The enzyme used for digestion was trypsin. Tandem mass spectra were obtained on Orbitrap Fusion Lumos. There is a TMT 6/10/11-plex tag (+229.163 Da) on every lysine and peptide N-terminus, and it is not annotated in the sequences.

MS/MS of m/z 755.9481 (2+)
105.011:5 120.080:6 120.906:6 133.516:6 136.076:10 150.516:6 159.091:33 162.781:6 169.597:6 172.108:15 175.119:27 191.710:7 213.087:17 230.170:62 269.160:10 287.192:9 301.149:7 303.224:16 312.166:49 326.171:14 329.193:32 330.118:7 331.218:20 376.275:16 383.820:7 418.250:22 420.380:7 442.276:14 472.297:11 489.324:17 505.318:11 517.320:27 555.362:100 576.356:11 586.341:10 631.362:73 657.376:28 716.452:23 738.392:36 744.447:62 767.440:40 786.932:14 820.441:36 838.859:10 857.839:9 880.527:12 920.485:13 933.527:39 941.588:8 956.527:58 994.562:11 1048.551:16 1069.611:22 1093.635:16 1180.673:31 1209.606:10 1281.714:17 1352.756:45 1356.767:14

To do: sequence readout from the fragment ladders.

Neutral mass 1509.882 Da (precursor m/z 755.9481, 2+).

y series, reading in from the C-terminus, initial value water plus a proton (19.018):
y1 175.119: +156.101 = R
y3 329.193: +154.074 = a gap, perhaps G + P
y4 442.276: +113.083 = L/I
y5 555.362: +113.086 = L/I
y7 767.440: +212.078 = a gap, perhaps D + P
y8 880.527: +113.087 = L/I
y9 994.562: +114.035 = N
y10 1093.635: +99.073 = V
y11 1180.673: +87.038 = S
From the final y ion to the whole peptide (MH+): 330.22 = T with the terminal +229.16

For the b series, read from the N-terminus and start from a proton (1.007):
b1 331.218: +330.211 = T with the terminal +229.16
b2 418.250: +87.032 = S
b3 517.320: +99.070 = V
b4 631.362: +114.042 = N
b5 744.447: +113.085 = L/I
b7 956.527: +212.080 = a gap, perhaps D + P
b8 1069.611: +113.084 = L/I

The steps fix TSVNL[212.080 Da]LL[154.074 Da]R, where a mass stands for residues that they leave open. I and L are not distinguished.

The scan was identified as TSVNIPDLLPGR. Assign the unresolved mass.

PD accounts for the 212.080 gap (calc. 212.080).
PG accounts for the 154.074 gap (calc. 154.074).
Whole peptide: calculated 1509.872 Da, measured 1509.882.

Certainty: good, 90%
Peak identities:
mz,ion
175.119,y1
213.087,int. PD
230.170,tag ion
301.149,int. SVN
303.224,a1
312.166,y3-NH3
326.171,int. IPD
329.193,y3
331.218,b1
418.250,b2
442.276,y4
489.324,a3
517.320,b3
555.362,y5
631.362,b4
716.452,a5
744.447,b5
767.440,y7
880.527,y8
956.527,b7
994.562,y9
1069.611,b8
1093.635,y10
1180.673,y11